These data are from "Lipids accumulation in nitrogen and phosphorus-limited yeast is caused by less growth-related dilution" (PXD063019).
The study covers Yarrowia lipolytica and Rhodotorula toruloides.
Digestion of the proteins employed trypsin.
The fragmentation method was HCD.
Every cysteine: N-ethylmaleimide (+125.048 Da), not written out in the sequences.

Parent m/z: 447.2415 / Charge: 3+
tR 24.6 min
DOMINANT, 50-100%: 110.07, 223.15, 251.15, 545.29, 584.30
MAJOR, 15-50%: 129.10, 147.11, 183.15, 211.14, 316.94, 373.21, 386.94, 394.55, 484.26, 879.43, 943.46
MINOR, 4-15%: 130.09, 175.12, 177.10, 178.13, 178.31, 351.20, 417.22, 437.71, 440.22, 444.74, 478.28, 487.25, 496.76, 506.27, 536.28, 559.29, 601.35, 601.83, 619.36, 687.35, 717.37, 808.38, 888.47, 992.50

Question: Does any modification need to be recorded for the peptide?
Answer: No.

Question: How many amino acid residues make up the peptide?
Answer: Residues: 12.

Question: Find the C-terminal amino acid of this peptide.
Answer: Lysine, written K.

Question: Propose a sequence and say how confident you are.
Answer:
#1 HLPLASHPNPEK (firm)

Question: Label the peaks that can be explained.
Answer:
- y10++, 545.29
- b2+, 251.15
- a2+, 223.15
- Imm-H, 110.07
- y5+, 584.30
- y3+, 373.21
- int LP-CO, 183.15
- y8+, 879.43
- y1+, 147.11
- b9++, 484.26
- int LP, 211.14
- y1-H2O+, 129.10
- int PLASH, 506.27
- y1-NH3+, 130.09
- y9+, 992.50
- y10-H2O++, 536.28
- y9++, 496.76
- y8++, 440.22
- y7+, 808.38
- y11++, 601.83
- y4+, 487.25
- b6-H2O+, 601.35
- b6+, 619.36

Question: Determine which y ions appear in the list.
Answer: y1, y3, y4, y5, y7, y8, y9, y10 and y11.

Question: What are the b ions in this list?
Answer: b2, b6 and b9.

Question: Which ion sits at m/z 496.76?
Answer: What appears at m/z 496.76 is y9++, namely the last 9 residues (LASHPNPEK), charge 2+.

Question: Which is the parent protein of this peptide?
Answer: Saccharopine dehydrogenase [NADP(+), L-glutamate-forming] (FGENESH: predicted gene_9.489, A0A0K3CKT5, Rhodotorula toruloides), residues 117 to 128 (other genes whose proteins hold it: 2).